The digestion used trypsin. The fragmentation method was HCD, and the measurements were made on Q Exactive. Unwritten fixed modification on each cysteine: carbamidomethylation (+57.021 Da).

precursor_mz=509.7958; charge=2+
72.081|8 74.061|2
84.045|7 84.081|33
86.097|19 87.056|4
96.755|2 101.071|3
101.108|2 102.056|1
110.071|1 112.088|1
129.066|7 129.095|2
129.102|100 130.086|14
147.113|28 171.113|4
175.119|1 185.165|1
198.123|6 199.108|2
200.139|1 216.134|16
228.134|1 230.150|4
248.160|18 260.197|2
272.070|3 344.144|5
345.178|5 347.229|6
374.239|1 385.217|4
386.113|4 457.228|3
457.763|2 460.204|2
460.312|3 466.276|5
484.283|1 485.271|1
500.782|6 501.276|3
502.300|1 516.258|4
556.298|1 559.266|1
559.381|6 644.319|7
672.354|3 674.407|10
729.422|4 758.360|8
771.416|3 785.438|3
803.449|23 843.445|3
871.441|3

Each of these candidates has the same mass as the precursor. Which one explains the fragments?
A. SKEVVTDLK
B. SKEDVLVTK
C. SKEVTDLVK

SKEDVLVTK, labeled B. Matched b and y ions: 7 for A, 13 for B and 6 for C.

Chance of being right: 0.90
Fragment ions: 147.11 (y1); 248.16 (y2); 347.23 (y3); 460.31 (y4); 559.38 (y5); 674.41 (y6); 803.45 (y7); 466.28 (y8²⁺); 216.13 (b2); 345.18 (b3); 460.20 (b4); 559.27 (b5); 672.35 (b6); 129.10 (y1-H2O); 130.09 (y1-NH3); 230.15 (y2-H2O); 785.44 (y7-H2O); 457.76 (y8-NH3²⁺); 198.12 (b2-H2O); 199.11 (b2-NH3); 500.78 (prec-H2O²⁺); 501.28 (prec-NH3²⁺); 344.14 (int(EDV)); 457.23 (int(EDVL)); 72.08 (imm(V)); 74.06 (imm(T)); 84.05 (imm(E-H2O)); 84.08 (imm(K-NH3)); 86.10 (imm(L/I)); 101.11 (imm(K)); 102.06 (imm(E))